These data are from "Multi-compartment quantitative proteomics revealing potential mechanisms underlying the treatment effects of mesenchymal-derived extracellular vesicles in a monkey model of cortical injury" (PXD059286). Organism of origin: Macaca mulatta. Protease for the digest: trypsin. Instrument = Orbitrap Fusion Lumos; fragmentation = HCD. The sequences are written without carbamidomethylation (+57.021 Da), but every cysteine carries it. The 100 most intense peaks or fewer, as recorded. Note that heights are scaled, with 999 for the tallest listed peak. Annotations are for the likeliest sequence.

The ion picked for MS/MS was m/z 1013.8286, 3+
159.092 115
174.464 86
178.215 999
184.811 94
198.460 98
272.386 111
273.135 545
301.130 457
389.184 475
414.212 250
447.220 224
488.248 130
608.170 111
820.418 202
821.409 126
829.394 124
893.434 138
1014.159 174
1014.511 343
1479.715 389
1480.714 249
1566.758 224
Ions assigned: 159.092 [Imm-W], 273.135 [a2], 301.130 [b2], 414.212 [b3], 447.220 [y4], 820.418 [b14-H2O^2], 829.394 [b14^2], 893.434 [y7], 1479.715 [y13], 1480.714 [y13 13C], 1566.758 [y14]
Peptide call: NWIQYKEGFGHLSPTGTTEFWLGNEK (prob. 0.90)
PTMs: none
Formula: C141H199N35O41
Error: +2.5 ppm
Intensity explained: 52%
Neutral mass: 3038.464 Da